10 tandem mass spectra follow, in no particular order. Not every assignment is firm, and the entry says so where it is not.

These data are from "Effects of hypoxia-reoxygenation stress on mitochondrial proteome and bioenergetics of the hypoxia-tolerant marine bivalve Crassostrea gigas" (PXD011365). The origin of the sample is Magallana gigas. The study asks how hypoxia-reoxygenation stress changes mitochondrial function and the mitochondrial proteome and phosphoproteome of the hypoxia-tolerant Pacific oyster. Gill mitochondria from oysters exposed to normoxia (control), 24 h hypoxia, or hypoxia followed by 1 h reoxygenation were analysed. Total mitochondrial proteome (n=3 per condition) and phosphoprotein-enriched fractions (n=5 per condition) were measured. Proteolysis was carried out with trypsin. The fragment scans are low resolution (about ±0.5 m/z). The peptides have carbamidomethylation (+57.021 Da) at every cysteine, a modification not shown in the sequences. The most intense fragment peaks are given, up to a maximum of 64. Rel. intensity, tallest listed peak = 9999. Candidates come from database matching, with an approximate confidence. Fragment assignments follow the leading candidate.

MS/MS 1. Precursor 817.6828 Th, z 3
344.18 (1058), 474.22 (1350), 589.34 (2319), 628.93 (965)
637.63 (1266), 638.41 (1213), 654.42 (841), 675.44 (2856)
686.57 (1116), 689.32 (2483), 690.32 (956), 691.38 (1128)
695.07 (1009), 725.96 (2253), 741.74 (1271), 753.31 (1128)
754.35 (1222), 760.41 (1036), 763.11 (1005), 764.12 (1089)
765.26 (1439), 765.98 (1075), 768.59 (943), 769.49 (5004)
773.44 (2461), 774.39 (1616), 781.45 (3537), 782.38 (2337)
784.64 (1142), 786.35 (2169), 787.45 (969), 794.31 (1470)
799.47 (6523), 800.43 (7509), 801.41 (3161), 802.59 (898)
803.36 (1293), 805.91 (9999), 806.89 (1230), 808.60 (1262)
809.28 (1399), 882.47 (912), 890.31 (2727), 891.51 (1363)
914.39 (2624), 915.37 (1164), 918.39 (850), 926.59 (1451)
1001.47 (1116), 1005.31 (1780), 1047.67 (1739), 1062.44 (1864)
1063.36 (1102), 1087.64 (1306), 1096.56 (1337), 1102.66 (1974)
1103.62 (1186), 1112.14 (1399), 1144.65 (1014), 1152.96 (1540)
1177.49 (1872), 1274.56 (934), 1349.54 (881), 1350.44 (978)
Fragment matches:
689.32  y6
803.36  y7
890.31  y8
1005.31  y9
1062.44  y10
1177.49  y11
589.34  y11^2
1349.54  y13
675.44  y13^2
725.96  y14^2
769.49  y15^2
926.59  y18^2
1047.67  y20^2
1112.14  y21^2
786.35  b7
914.39  b8
1001.47  b9
1274.56  b12
781.45  b15^2
1096.56  b21^2
1152.96  b22^2
628.93  b12-H2O^2
690.32  y6 iso1
787.45  b7 iso1
891.51  y8 iso1
915.37  b8 iso1
1063.36  y10 iso1
Candidate sequences:
* LDENKGEQSTGDN(deam)GDSNGDQEIK (good, 95%)
Mods: deamidation on N13
Cleavages seen: 15 of 22
Observed mass: 2450.027 Da

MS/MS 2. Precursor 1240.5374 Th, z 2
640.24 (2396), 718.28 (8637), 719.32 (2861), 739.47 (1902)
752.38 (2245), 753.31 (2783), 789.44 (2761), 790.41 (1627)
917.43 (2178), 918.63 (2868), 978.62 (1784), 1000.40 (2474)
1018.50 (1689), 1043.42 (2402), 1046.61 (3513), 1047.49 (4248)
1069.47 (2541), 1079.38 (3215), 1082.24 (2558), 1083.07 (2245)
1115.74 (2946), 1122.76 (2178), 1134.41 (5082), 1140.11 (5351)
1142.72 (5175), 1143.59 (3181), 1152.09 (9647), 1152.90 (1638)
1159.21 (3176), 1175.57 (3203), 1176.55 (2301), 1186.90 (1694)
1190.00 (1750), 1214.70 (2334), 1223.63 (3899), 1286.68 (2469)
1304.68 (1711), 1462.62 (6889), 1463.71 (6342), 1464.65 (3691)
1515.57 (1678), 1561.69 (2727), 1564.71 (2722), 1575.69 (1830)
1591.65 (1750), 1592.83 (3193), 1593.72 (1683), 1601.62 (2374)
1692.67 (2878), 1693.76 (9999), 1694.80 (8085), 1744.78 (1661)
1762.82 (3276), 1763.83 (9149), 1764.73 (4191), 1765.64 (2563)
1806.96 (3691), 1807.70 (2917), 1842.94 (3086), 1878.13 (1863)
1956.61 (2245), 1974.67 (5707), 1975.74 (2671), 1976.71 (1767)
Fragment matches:
718.28  y6
789.44  y7
917.43  y8
1046.61  y9
1175.57  y10
1304.68  y11
1462.62  y13
1591.65  y14
1692.67  y15
1082.24  y20^2
1190.00  y22^2
1018.50  b10
1762.82  b17
1286.68  y11-H2O
1000.40  b10-H2O
1744.78  b17-H2O
719.32  y6 iso1
790.41  y7 iso1
1463.71  y13 iso1
Candidate sequences:
* TTN(deam)GDNALTEGTEEEKAPIAEEC (speculative, 30%)
* TTNGDN(deam)ALTEGTEEEKAPIAEEC (speculative, 10%)
* another sequence or form (tentative, 60%)
These differ only in where the modification sits.
Observed mass: 2479.060 Da

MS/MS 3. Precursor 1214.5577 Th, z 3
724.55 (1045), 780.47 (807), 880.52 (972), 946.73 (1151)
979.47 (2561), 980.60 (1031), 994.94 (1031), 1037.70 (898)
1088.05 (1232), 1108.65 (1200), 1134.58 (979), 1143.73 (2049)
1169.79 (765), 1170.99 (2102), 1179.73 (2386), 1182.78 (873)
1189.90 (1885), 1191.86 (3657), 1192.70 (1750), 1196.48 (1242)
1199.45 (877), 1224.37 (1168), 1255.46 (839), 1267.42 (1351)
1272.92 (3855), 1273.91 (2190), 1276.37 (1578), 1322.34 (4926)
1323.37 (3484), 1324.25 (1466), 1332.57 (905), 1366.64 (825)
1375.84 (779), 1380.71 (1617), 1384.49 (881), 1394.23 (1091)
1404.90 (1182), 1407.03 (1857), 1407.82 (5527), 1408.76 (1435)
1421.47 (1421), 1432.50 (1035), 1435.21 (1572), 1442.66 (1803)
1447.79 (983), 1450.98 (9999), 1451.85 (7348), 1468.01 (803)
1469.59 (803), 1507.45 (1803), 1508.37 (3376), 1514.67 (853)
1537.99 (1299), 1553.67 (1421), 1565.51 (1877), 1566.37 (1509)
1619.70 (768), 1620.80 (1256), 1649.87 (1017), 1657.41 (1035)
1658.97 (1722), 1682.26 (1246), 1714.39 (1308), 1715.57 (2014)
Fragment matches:
979.47  y8
1108.65  y9
1255.46  y10
994.94  y16^2
1272.92  y20^2
1322.34  y21^2
1407.03  y23^2
1450.98  y24^2
1507.45  y25^2
1657.41  y28^2
1714.39  y29^2
1375.84  b13
1267.42  b22^2
980.60  y8 iso1
Candidate sequences:
* NVNGQDISGIVYDNYDDVEKFFESINFNCPK selected as M+1 (tentative, 40%)
* NVNGQDISGIVYDN(deam)YDDVEKFFESINFNCPK (speculative, 30%)
* NVN(deam)GQDISGIVYDNYDDVEKFFESINFNCPK (speculative, 5%)
* another sequence or form (speculative, 25%)
Observed mass: 3640.651 Da (M+1 peak)

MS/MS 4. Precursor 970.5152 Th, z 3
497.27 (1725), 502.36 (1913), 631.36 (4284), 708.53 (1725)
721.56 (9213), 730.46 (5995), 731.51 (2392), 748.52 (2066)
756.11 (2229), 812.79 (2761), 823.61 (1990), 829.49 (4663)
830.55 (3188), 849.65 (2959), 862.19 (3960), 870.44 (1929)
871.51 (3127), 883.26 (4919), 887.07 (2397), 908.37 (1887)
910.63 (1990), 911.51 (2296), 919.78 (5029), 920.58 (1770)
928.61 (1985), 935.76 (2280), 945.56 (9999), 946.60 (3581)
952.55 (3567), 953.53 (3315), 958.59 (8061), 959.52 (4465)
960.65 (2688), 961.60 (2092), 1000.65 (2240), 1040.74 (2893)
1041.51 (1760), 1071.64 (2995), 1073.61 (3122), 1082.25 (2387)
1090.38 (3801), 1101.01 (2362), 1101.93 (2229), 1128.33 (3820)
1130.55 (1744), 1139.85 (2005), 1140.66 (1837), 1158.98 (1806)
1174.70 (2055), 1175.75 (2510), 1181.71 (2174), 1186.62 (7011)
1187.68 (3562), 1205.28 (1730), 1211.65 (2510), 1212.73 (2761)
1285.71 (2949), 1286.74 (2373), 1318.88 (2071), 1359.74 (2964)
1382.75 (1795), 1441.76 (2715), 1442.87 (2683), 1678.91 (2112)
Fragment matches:
502.36  y4
631.36  y5
730.46  y6
829.49  y7
958.59  y8
1071.64  y9
1186.62  y10
1285.71  y11
849.65  y15^2
1101.01  y19^2
708.53  b7
1211.65  b11
756.11  b14^2
812.79  b15^2
862.19  b16^2
919.78  b17^2
1040.74  b19^2
1090.38  b20^2
1139.85  b21^2
748.52  y13-H2O^2
910.63  b17-H2O^2
731.51  y6 iso1
830.55  y7 iso1
959.52  y8 iso1
1187.68  y10 iso1
1286.74  y11 iso1
Candidate sequences:
* IVGKPVNPYQDPSDLVDIEVVEEVVR selected as M+1 (fair, 80%)
* another sequence or form (speculative, 20%)
Observed mass: 2908.524 Da (M+1 peak)

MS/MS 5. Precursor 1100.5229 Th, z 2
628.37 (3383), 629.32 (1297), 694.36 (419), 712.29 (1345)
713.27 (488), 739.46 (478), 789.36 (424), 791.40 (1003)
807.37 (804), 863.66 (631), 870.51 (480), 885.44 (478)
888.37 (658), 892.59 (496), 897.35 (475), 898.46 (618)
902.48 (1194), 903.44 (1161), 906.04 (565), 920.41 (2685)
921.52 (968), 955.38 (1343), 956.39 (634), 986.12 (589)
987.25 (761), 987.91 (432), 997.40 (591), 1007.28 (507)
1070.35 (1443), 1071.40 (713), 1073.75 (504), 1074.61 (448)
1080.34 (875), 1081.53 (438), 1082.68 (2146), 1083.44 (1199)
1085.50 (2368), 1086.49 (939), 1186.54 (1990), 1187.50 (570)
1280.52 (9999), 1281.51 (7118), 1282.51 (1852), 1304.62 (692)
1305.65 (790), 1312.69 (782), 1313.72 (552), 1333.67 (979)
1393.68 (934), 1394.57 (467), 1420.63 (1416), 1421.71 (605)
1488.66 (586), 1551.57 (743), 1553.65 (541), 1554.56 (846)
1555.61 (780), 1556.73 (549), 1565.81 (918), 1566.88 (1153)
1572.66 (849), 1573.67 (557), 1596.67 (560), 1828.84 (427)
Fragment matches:
712.29  y5
898.46  y6
955.38  y7
1070.35  y8
1280.52  y10
1393.68  y11
906.04  y15^2
807.37  b7
920.41  b8
1488.66  b13
789.36  b7-H2O
902.48  b8-H2O
713.27  y5 iso1
921.52  b8 iso1
956.39  y7 iso1
1071.40  y8 iso1
1281.51  y10 iso1
1394.57  y11 iso1
Candidate sequences:
* LLYSQSDIPIDGWSFE(me)CR (speculative, 35%)
* another sequence or form (fair, 65%)
Observed mass: 2199.031 Da

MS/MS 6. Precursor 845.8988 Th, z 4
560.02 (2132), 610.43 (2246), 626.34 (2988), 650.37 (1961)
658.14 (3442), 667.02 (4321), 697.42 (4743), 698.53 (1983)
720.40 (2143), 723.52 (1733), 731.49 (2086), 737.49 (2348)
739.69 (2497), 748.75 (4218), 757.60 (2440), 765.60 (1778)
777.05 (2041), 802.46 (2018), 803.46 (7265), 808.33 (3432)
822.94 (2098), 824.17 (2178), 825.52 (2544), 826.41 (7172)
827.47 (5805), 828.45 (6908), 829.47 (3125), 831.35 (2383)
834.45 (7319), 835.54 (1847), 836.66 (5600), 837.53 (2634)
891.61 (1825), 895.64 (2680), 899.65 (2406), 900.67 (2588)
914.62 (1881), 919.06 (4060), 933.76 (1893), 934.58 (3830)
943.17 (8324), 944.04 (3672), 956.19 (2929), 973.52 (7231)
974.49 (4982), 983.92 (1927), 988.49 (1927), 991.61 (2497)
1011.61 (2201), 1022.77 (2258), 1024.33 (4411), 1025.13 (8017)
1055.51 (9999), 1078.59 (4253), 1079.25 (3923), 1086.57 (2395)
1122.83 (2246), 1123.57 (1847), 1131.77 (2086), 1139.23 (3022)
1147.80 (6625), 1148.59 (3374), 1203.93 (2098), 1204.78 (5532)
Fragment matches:
626.34  y5
697.42  y6
826.41  y7
973.52  y8
1086.57  y9
757.60  y13^2
828.45  y15^2
914.62  y17^2
943.17  y18^2
1131.77  y21^2
560.02  b9^2
610.43  b10^2
667.02  b11^2
777.05  b13^2
834.45  b14^2
1147.80  b21^2
698.53  y6 iso1
974.49  y8 iso1
Candidate sequences:
* YENKPNICVTLYGDGAANQGQLFEAYNMAK selected as M+1 (tentative, 55%)
* YENKPNICVTLYGDGAAN(deam)QGQLFEAYNMAK (speculative, 10%)
* YEN(deam)KPNICVTLYGDGAANQGQLFEAYNMAK (speculative, 10%)
* YENKPN(deam)ICVTLYGDGAANQGQLFEAYNMAK (speculative, 10%)
* another sequence or form (speculative, 15%)
Observed mass: 3379.566 Da (M+1 peak)

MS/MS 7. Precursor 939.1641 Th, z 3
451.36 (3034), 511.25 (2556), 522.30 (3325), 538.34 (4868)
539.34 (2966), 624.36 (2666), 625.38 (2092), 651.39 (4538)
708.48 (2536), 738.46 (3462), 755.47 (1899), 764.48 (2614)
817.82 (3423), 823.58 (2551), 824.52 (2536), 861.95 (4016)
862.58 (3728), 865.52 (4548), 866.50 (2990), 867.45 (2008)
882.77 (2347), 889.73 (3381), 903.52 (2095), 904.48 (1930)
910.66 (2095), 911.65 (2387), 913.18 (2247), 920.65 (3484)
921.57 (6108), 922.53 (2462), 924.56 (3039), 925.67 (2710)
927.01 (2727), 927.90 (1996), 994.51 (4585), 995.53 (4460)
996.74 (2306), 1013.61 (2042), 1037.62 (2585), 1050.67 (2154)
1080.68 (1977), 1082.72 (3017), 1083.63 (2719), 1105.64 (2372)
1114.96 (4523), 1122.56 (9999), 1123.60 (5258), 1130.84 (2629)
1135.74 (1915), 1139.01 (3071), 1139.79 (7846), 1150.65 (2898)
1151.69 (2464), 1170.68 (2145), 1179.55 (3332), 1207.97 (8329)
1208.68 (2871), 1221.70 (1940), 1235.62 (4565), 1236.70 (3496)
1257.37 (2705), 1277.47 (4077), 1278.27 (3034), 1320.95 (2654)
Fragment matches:
538.34  y4
651.39  y5
708.48  y6
924.56  y8
995.53  y9
1082.72  y10
1139.01  y22^2
1037.62  b10
1150.65  b11
1139.79  b23^2
1080.68  y21-H2O^2
522.30  b5-NH3
1130.84  b23-H2O^2 or y22-NH3^2
1151.69  b11 iso1
Candidate sequences:
* VNPEVVNSVVIGN(deam)VIQASATDGIYISR (speculative, 15%)
* VNPEVVNSVVIGNVIQ(deam)ASATDGIYISR (speculative, 10%)
* VNPEVVN(deam)SVVIGNVIQASATDGIYISR (speculative, 10%)
* another sequence or form (fair, 65%)
These differ only in where the modification sits.
Observed mass: 2814.470 Da

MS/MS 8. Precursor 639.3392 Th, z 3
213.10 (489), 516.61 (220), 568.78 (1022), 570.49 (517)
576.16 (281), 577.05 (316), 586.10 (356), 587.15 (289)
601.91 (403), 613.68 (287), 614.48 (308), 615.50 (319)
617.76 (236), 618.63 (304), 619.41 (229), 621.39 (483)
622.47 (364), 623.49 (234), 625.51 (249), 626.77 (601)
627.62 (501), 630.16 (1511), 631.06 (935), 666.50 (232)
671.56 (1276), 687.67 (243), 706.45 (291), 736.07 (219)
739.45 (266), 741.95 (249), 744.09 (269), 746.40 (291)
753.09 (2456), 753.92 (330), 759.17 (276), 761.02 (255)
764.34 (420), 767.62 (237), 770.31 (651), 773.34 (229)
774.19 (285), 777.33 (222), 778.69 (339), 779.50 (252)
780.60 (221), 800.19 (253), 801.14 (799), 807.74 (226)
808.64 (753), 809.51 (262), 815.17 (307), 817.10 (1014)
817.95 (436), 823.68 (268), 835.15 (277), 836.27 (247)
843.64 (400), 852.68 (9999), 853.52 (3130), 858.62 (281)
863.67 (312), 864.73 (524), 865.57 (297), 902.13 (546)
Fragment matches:
666.50  y5
671.56  y12^2
753.09  y13^2
817.10  y14^2
852.68  y15^2
568.78  y15^3
213.10  b2
Candidate sequences:
* IVAQYN(deam)GHLGPVYSLQR (tentative, 60%)
* IVAQYNGHLGPVYSLQ(deam)R (speculative, 25%)
These differ only in where the modification sits.
Observed mass: 1914.996 Da

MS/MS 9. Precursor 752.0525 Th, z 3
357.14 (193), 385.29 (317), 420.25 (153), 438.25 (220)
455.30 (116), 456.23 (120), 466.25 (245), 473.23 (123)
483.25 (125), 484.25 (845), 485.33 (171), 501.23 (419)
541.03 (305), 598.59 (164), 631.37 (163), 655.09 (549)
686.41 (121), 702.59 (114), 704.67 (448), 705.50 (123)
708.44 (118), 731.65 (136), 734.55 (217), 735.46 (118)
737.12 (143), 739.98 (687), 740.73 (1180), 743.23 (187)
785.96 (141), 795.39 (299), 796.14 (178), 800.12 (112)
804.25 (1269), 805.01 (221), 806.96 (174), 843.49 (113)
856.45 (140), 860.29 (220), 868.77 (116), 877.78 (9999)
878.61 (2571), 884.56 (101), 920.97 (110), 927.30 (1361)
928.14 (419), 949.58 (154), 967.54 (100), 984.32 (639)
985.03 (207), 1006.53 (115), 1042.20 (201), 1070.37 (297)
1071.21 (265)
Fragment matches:
541.03  y9^2
655.09  y11^2
704.67  y12^2
739.98  y13^2
804.25  y14^2
877.78  y15^2
927.30  y16^2
984.32  y17^2
1070.37  y19^2
501.23  b5
484.25  b5-NH3 or y8^2
Candidate sequences:
* N(deam)GDNVFQAVIDLPKGEYVFK (tentative, 50%)
* NGDN(deam)VFQAVIDLPKGEYVFK (speculative, 30%)
* another sequence or form (speculative, 20%)
These differ only in where the modification sits.
Observed mass: 2253.136 Da

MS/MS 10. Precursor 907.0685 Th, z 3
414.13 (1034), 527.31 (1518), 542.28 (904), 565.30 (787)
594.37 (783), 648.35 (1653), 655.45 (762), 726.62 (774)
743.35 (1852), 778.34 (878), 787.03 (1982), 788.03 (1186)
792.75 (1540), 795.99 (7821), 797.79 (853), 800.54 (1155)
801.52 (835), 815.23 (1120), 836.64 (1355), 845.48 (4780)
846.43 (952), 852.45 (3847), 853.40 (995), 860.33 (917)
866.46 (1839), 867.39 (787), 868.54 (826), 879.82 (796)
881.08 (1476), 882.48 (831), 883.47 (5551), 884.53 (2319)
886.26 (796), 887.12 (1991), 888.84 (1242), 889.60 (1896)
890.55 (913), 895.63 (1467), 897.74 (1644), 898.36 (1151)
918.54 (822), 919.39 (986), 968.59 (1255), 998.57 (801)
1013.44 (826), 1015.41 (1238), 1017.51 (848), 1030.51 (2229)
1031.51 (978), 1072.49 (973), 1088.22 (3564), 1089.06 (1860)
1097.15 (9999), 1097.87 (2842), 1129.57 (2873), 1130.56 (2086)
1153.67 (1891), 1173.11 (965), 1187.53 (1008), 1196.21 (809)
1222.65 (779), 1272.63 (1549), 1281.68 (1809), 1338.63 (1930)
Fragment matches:
648.35  y6
852.45  y8
1015.41  y9
1072.49  y10
1187.53  y11
594.37  y11^2
795.99  y14^2
845.48  y15^2
968.59  y17^2
1097.15  y19^2
1153.67  y20^2
414.13  b3
527.31  b4
883.47  b7
1030.51  b8
1129.57  b9
565.30  b9^2
778.34  y7-NH3
866.46  b7-NH3
1272.63  b10-NH3
853.40  y8 iso1
867.39  b7-NH3 iso1
884.53  b7 iso1
1031.51  b8 iso1
1130.56  b9 iso1
Candidate sequences:
* LWNLPCVFVCENN(deam)GYGM(ox)GTSVER (good, 95%)
Mods: deamidation on N13 and oxidation on M17
Cleavages seen: 11 of 22
Observed mass: 2718.184 Da